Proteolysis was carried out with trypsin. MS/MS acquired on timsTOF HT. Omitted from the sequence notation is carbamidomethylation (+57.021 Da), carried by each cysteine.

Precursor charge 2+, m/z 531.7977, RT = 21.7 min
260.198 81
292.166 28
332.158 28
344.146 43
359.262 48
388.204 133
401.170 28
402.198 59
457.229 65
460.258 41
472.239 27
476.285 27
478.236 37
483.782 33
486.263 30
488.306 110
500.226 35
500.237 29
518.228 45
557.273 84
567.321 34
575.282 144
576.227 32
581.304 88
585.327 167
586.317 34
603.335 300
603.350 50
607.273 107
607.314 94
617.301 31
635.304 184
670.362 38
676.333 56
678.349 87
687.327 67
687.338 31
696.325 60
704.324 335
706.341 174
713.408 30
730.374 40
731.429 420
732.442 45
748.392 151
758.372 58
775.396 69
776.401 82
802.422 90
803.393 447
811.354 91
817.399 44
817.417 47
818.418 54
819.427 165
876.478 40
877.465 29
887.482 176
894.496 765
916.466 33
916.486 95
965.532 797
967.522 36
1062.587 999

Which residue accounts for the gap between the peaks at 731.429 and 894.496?
The separation is 163.067, consistent with tyrosine (Y) at residue mass 163.063.

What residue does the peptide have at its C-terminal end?
Lysine [K].

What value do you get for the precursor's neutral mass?
That works out to 1061.581 Da: (m/z − 1.00728) × 2.

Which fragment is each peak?
260.198 = y2 +LK, 359.262 = y3 +V, 488.306 = y4 +E, 603.335 = y5 +D, 731.429 = y6 +K, 894.496 = y7 +Y, 965.532 = y8 +A, 332.158 = b3 +PAY, 460.258 = b4 +K, 575.282 = b5 +D, 704.324 = b6 +E, 803.393 = b7 +V, 402.198 = b7 2+, 916.486 = b8 +L, 585.327 = y5-H2O, 586.317 = y5-NH3, 713.408 = y6-H2O, 876.478 = y7-H2O, 877.465 = y7-NH3, 557.273 = b5-H2O, 676.333 = a6, 775.396 = a7, 1062.587 = prec, 292.166 = int YK, 344.146 = int DEV, 457.229 = int DEVL, 472.239 = int KDEV

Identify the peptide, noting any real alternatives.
{"PAYKDEVLK": 0.99}

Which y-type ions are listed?
y2, y3, y4, y5, y6, y7 and y8.

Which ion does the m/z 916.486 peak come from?
m/z 916.486 = b8; the first 8 residues (PAYKDEVL), charge 1+.

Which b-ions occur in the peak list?
b3, b4, b5, b6, b7 and b8.